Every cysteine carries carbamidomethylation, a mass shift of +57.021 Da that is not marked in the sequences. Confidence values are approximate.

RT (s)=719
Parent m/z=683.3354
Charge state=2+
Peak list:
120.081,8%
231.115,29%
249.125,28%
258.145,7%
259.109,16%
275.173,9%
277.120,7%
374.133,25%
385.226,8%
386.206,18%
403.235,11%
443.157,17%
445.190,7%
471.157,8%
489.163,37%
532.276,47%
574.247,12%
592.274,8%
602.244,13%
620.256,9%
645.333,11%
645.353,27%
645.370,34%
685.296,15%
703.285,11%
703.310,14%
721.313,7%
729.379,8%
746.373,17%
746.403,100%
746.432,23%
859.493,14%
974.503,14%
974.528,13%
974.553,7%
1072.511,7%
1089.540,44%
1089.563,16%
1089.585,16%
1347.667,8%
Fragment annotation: {"y2 +QK": 275.173, "y3 +Q": 403.235, "y4 +E": 532.276, "y5 +L": 645.353, "y6 +T": 746.403, "y7 +L": 859.493, "y8 +D": 974.528, "y9 +D": 1089.540, "b2 +EF": 277.120, "b5 +DDL": 620.256, "b6 +T": 721.313, "y2-17": 258.145, "y3-17": 386.206, "y6-17": 729.379, "y9-17": 1072.511, "b2-18": 259.109, "b3-18": 374.133, "b4-18": 489.163, "b5-18": 602.244, "b6-18": 703.285, "a2": 249.125, "imm. F": 120.081}
Potential peptides:
* EFDDLTLEQQK (confidence 99%)
Formula: C59H92N14O23
Precursor mass error: +7.5 ppm
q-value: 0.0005
Organism: Strongyloides stercoralis
Measured neutral mass: 1364.656 Da
Residues the ladder does not order: E1-F2, Q10-K11

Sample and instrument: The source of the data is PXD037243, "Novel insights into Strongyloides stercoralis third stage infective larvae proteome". Organism of origin: Strongyloides stercoralis. Sample details: material: infective third-stage larvae (iL3); time: 3 days agar plate culture; extract: RapiGest SF in TEAB lysate, tryptic digest. Proteins were digested with trypsin. Spectra from TripleTOF 5600.